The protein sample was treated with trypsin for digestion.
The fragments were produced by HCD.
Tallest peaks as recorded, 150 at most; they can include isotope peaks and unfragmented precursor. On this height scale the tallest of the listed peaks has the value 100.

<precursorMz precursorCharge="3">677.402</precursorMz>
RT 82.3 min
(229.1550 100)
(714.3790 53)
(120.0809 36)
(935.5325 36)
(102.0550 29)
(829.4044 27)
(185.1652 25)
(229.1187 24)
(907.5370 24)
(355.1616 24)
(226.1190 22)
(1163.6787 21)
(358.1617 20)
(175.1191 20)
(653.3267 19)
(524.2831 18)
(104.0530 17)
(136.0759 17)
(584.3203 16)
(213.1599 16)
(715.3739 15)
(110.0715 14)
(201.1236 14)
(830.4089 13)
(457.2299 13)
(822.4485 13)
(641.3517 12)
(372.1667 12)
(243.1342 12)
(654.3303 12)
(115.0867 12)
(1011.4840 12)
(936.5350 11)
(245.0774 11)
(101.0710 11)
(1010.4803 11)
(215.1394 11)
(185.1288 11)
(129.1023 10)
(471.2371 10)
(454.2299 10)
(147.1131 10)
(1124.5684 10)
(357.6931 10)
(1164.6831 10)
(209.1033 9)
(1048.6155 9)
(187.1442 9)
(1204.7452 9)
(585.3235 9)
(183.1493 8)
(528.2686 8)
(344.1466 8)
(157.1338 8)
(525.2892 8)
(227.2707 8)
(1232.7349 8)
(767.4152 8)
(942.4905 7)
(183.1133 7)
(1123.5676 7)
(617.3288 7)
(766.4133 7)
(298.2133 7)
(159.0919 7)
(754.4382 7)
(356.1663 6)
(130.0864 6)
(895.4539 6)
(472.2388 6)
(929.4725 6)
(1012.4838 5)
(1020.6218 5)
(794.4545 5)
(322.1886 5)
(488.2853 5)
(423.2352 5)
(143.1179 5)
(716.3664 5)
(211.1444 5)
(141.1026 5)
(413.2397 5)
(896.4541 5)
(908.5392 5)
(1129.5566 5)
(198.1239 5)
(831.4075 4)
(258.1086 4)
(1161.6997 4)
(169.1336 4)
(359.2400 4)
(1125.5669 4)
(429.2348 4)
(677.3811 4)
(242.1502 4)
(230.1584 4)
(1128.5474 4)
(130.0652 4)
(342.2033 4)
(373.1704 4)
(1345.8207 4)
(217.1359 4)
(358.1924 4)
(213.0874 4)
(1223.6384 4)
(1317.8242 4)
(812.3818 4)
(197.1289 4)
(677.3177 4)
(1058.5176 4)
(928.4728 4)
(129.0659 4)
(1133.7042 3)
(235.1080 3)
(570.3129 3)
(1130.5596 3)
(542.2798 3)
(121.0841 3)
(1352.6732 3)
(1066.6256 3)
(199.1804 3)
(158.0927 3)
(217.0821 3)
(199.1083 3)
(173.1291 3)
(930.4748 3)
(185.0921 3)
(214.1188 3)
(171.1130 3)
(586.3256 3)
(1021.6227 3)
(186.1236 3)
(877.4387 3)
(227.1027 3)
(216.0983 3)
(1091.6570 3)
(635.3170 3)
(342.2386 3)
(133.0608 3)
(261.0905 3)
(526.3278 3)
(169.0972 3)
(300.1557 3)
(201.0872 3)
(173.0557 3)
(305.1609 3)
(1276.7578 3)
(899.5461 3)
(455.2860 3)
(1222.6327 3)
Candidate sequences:
- LDEVIALLPGAERPTILPL | confident
Share of listed intensity explained: 27%; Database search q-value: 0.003; Peptide ends: one end was not made by the enzyme
Ion assignments:
229.1550 → y2
342.2386 → y3
1066.6256 → y10
1163.6787 → y11
1276.7578 → y12
229.1187 → b2
358.1617 → b3
457.2299 → b4
570.3129 → b5
641.3517 → b6
754.4382 → b7
211.1444 → y2-H2O
1048.6155 → y10-H2O
201.1236 → a2
429.2348 → a4
226.1190 → internal PGA
258.1086 → internal GAE
298.2133 → internal IAL
342.2033 → internal EVI
344.1466 → internal DEV
355.1616 → internal PGAE
413.2397 → internal EVIA
102.0550 → imm(E)
230.1584 → y2 13C
356.1663 → internal PGAE 13C
1164.6831 → y11 13C